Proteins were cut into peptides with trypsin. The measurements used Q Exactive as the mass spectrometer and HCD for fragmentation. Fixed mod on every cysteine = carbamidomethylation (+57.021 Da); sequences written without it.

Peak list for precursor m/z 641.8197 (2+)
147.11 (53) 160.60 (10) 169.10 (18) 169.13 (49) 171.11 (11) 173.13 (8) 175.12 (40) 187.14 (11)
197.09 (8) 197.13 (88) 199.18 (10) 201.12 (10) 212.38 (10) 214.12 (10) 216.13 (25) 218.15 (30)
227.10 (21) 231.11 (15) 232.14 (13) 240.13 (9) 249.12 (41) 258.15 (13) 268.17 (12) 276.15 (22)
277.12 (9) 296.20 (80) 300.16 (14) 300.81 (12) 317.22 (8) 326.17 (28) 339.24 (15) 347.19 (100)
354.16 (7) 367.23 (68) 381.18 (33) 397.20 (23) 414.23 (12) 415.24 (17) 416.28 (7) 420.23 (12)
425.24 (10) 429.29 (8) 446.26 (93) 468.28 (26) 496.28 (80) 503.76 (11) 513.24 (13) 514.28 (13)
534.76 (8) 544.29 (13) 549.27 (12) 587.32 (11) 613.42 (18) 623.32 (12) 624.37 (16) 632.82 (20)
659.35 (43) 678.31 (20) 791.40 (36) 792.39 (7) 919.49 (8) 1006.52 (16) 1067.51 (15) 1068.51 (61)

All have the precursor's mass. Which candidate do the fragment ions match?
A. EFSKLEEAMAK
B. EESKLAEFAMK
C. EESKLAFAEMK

It's A: EFSKLEEAMAK. Ion types: b and y; matched: 10 for A, 1 for B and 1 for C.

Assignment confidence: secure
Ion assignments: 147.11 y1, 201.12 y2-17, 218.15 y2, 249.12 a2, 277.12 b2, 420.23 y4, 503.76 y9^2+, 549.27 y5, 587.32 b5-18, 632.82 parent-18^2+, 678.31 y6, 791.40 y7, 919.49 y8, 1006.52 y9